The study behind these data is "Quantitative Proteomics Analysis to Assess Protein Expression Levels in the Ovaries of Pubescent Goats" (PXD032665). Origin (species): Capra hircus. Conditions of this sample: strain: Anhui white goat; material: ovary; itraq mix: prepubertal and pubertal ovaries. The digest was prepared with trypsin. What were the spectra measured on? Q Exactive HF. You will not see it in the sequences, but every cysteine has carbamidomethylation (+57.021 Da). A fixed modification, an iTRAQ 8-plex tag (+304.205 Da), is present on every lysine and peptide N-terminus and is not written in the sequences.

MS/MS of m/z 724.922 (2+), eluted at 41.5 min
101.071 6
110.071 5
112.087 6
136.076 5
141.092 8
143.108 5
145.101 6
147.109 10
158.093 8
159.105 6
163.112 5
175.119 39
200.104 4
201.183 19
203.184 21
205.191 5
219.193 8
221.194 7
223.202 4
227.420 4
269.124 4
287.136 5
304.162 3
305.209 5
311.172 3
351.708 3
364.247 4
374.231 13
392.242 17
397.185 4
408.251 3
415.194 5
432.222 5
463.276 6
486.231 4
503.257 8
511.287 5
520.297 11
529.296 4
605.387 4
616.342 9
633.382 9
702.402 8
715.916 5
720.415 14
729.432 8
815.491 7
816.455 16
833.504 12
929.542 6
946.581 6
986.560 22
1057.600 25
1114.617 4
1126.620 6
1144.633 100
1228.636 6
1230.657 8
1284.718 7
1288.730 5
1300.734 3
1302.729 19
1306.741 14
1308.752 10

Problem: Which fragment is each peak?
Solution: 175.12: y1, 304.16: y2, 432.22: y3, 503.26: y4, 616.34: y5, 729.43: y6, 816.46: y7, 929.54: y8, 986.56: y9, 1057.60: y10, 529.30: y10^2, 392.24: b1, 463.28: b2, 520.30: b3, 633.38: b4, 720.42: b5, 833.50: b6, 946.58: b7, 158.09: y1-NH3, 287.14: y2-NH3, 415.19: y3-NH3, 486.23: y4-NH3, 702.40: b5-H2O, 815.49: b6-H2O, 364.25: a1, 605.39: a4, 715.92: parent-H2O^2, 200.10: int(AQ), 101.07: imm. Q, 112.09: imm. R-NH3

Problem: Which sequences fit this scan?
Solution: SAGLSLLAQER
Estimated probability: 0.99
Other candidates: none in contention

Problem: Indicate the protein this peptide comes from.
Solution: N-terminal Xaa-Pro-Lys N-methyltransferase 1 (NTMT1, A0A452DYM0), residues 196 to 206.

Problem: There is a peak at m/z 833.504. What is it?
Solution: The ion b6 gives the peak at m/z 833.504; it corresponds to the first 6 residues (SAGLSL), charge 1+.

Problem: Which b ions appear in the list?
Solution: b1, b2, b3, b4, b5, b6 and b7.